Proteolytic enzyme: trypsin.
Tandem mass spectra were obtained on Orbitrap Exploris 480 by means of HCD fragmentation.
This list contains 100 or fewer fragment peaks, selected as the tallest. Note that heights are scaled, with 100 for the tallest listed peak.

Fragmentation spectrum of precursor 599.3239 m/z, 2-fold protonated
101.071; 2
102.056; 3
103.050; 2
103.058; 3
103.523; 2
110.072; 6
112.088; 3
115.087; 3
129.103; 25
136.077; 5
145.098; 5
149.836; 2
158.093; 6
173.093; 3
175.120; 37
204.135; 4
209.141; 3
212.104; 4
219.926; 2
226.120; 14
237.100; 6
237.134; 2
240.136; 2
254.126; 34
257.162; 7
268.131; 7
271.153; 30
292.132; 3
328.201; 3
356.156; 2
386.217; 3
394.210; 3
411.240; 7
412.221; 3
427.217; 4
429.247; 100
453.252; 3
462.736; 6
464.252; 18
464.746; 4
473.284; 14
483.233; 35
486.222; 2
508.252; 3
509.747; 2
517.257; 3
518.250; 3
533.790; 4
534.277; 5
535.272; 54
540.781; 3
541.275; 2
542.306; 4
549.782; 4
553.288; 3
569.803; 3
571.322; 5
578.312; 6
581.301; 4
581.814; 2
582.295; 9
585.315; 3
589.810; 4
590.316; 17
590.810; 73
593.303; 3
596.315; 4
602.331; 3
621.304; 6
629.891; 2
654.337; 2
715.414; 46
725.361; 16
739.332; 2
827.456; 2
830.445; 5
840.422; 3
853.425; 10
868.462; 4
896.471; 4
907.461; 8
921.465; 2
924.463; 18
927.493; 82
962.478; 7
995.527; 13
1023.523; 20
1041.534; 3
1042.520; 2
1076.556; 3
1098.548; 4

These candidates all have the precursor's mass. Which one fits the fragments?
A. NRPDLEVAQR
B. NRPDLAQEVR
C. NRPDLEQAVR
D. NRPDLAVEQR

Answer: C
Matching the b and y ions to the spectrum gives 13 for A, 13 for B, 17 for C and 11 for D.

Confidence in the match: 0.99
Identified fragments:
927.49,y8
590.81,precursor-NH3 2+
715.41,y6
175.12,y1
483.23,b4
254.13,b2-NH3
271.15,b2
1023.52,b9
464.25,y8 2+
924.46,b8
590.32,precursor-H2O 2+
725.36,b6
473.28,y4
995.53,a9
853.43,b7
257.16,y2-NH3
462.74,b8 2+
158.09,y1-NH3
578.31,b5-H2O
830.45,y7
596.32,b5
427.22,b7 2+
542.31,y9 2+
533.79,y9-NH3 2+
328.20,y3-NH3
102.06,immonium E
112.09,immonium R-NH3
602.33,y5
101.07,immonium Q
486.22,internal-DLEQ